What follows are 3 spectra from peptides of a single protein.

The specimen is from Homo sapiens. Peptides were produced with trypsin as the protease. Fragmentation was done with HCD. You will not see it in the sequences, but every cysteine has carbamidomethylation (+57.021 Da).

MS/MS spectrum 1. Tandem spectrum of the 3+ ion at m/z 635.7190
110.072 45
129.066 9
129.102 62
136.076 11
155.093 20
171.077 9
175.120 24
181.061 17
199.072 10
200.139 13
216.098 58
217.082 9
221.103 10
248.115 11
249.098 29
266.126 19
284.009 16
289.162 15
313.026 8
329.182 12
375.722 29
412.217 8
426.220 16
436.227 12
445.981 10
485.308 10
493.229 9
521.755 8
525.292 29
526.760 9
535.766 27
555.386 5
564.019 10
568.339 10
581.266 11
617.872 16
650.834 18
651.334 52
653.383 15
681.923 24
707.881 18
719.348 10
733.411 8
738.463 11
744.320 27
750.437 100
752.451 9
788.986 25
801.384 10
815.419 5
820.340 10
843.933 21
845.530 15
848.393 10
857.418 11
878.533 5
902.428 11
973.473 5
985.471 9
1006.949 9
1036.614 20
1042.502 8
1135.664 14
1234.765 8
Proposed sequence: SQLTLKVVSAKPKVHNR
Est. probability: 0.99
Peak assignments:
110.072 45 immonium H
129.066 9 n/a
129.102 62 n/a
136.076 11 n/a
155.093 20 n/a
171.077 9 n/a
175.120 24 y(1)+
181.061 17 n/a
199.072 10 b(2)-NH3+
200.139 13 internal-AK
216.098 58 b(2)+
217.082 9 n/a
221.103 10 n/a
248.115 11 n/a
249.098 29 n/a
266.126 19 n/a
284.009 16 n/a
289.162 15 y(2)+
313.026 8 n/a
329.182 12 b(3)+
375.722 29 y(6)++
412.217 8 b(4)-H2O+
426.220 16 y(3)+
436.227 12 n/a
445.981 10 n/a
485.308 10 n/a
493.229 9 n/a
521.755 8 n/a
525.292 29 y(4)+
526.760 9 n/a
535.766 27 n/a
555.386 5 n/a
564.019 10 y(15)+++
568.339 10 y(10)++
581.266 11 n/a
617.872 16 y(11)++
650.834 18 n/a
651.334 52 n/a
653.383 15 y(5)+
681.923 24 y(12)++
707.881 18 n/a
719.348 10 n/a
733.411 8 y(6)-NH3+
738.463 11 y(13)++
744.320 27 n/a
750.437 100 y(6)+
752.451 9 n/a
788.986 25 y(14)++
801.384 10 n/a
815.419 5 n/a
820.340 10 n/a
843.933 21 n/a
845.530 15 y(15)++
848.393 10 n/a
857.418 11 n/a
878.533 5 y(7)+
902.428 11 n/a
973.473 5 n/a
985.471 9 n/a
1006.949 9 n/a
1036.614 20 n/a
1042.502 8 n/a
1135.664 14 y(10)+
1234.765 8 n/a

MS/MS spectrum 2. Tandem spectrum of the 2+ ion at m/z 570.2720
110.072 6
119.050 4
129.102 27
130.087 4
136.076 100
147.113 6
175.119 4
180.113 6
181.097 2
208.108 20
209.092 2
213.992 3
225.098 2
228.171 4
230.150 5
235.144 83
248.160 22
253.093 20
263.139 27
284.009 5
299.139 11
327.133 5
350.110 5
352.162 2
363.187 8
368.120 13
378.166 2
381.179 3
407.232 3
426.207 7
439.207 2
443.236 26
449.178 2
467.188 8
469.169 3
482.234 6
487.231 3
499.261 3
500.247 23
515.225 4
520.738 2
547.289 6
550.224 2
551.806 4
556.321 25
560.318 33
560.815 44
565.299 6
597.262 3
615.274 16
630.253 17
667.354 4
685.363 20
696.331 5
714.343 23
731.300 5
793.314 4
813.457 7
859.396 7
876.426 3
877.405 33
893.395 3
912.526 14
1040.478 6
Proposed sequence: VYYVDHN[+0.9840]TK
Est. probability: 0.99
Peak assignments:
110.072 6 immonium H
119.050 4 n/a
129.102 27 y(1)-H2O+
130.087 4 y(1)-NH3+
136.076 100 immonium Y
147.113 6 y(1)+
175.119 4 n/a
180.113 6 n/a
181.097 2 n/a
208.108 20 n/a
209.092 2 n/a
213.992 3 n/a
225.098 2 internal-DH-CO
228.171 4 n/a
230.150 5 y(2)-H2O+
235.144 83 a(2)+
248.160 22 y(2)+
253.093 20 internal-DH
263.139 27 b(2)+
284.009 5 n/a
299.139 11 y(5)-H2O++
327.133 5 internal-YY
350.110 5 n/a
352.162 2 internal-VDH
363.187 8 y(3)+
368.120 13 internal-DHN[+0.9840]
378.166 2 internal-YVD
381.179 3 n/a
407.232 3 n/a
426.207 7 b(3)+
439.207 2 y(7)++
443.236 26 n/a
449.178 2 n/a
467.188 8 internal-VDHN[+0.9840]
469.169 3 internal-DHN[+0.9840]T
482.234 6 y(4)-H2O+
487.231 3 n/a
499.261 3 n/a
500.247 23 y(4)+
515.225 4 internal-YVDH
520.738 2 y(8)++
547.289 6 n/a
550.224 2 n/a
551.806 4 n/a
556.321 25 n/a
560.318 33 n/a
560.815 44 n/a
565.299 6 n/a
597.262 3 y(5)-H2O+
615.274 16 y(5)+
630.253 17 n/a
667.354 4 n/a
685.363 20 n/a
696.331 5 y(6)-H2O+
714.343 23 y(6)+
731.300 5 n/a
793.314 4 n/a
813.457 7 n/a
859.396 7 y(7)-H2O+
876.426 3 n/a
877.405 33 y(7)+
893.395 3 n/a
912.526 14 n/a
1040.478 6 y(8)+

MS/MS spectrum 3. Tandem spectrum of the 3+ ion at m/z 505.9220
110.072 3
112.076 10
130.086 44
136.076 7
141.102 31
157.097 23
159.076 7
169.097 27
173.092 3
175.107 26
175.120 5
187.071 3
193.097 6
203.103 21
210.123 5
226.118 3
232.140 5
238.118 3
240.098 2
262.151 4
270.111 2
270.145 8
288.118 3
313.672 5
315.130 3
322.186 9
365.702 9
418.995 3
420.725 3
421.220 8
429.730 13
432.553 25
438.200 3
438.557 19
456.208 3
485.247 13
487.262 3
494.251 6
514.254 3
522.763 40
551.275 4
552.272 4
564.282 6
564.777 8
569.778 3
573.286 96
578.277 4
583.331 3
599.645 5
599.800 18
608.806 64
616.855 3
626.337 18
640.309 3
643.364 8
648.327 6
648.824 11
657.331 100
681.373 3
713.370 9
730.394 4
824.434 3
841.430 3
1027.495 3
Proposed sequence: TTPATGEQSPGARSR
Est. probability: 0.99
Peak assignments:
110.072 3 n/a
112.076 10 n/a
130.086 44 n/a
136.076 7 n/a
141.102 31 internal-PA-CO
157.097 23 n/a
159.076 7 internal-TG
169.097 27 internal-PA
173.092 3 internal-AT
175.107 26 a(2)+
175.120 5 y(1)+
187.071 3 internal-GE
193.097 6 n/a
203.103 21 b(2)+
210.123 5 n/a
226.118 3 internal-PGA
232.140 5 n/a
238.118 3 n/a
240.098 2 n/a
262.151 4 y(2)+
270.111 2 internal-TGE-H2O
270.145 8 internal-TPA
288.118 3 internal-TGE
313.672 5 y(6)-NH3++
315.130 3 internal-GEQ
322.186 9 y(6)++
365.702 9 y(7)++
418.995 3 n/a
420.725 3 y(8)-H2O++
421.220 8 y(8)-NH3++
429.730 13 y(8)++
432.553 25 n/a
438.200 3 n/a
438.557 19 y(13)+++
456.208 3 internal-PATGE
485.247 13 y(9)-H2O++
487.262 3 n/a
494.251 6 y(9)++
514.254 3 y(10)-NH3++
522.763 40 y(10)++
551.275 4 n/a
552.272 4 n/a
564.282 6 y(11)-H2O++
564.777 8 y(11)-NH3++
569.778 3 n/a
573.286 96 y(11)++
578.277 4 n/a
583.331 3 n/a
599.645 5 n/a
599.800 18 y(12)-H2O++
608.806 64 y(12)++
616.855 3 n/a
626.337 18 y(6)-NH3+
640.309 3 n/a
643.364 8 y(6)+
648.327 6 y(13)-H2O++
648.824 11 y(13)-NH3++
657.331 100 y(13)++
681.373 3 n/a
713.370 9 y(7)-NH3+
730.394 4 y(7)+
824.434 3 n/a
841.430 3 y(8)-NH3+
1027.495 3 y(10)-NH3+

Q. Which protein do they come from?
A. NEDD4-like E3 ubiquitin-protein ligase WWP2 (WWP2, O00308).

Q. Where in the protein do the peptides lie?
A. SQLTLKVVSAKPKVHNR (18-34), TTPATGEQSPGARSR (203-217), VYYVDHNTK (316-324).

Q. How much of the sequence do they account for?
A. 5% coverage, from 41 of 870 residues.